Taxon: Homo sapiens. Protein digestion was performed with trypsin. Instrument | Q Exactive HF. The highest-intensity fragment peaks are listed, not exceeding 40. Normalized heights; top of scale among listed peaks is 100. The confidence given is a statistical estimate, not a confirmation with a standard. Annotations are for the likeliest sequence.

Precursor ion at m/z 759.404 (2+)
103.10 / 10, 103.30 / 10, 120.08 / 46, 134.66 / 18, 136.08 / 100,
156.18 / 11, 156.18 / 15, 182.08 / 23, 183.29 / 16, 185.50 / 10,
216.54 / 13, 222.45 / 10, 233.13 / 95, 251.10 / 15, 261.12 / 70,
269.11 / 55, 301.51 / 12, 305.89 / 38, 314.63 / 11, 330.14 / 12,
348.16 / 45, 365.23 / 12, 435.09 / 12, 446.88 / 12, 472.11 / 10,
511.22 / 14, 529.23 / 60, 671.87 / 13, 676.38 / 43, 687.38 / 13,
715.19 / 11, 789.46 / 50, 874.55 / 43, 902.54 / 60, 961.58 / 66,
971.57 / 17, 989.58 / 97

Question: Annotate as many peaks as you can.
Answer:
- Imm-Y, 136.08
- y1, 182.08
- int(PY-CO), 233.13
- y2-H2O, 251.10
- int(PY), 261.12
- y2, 269.11
- int(SPY-H2O), 330.14
- int(SPY), 348.16
- y4-H2O, 511.22
- y4, 529.23
- b6, 676.38
- b7, 789.46
- a8, 874.55
- b8, 902.54
- a9, 961.58
- b9-H2O, 971.57
- b9, 989.58

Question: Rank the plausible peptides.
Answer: RYTIAALLSPYSY (confidence 99%)

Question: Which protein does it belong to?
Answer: Transthyretin (TTR, P02766), residues 124 to 136.

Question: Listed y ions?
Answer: y1, y2 and y4.

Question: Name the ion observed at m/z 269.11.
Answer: m/z 269.11, ion y2, the last 2 residues (SY), charge 1+.

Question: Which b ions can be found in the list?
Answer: b6, b7, b8 and b9.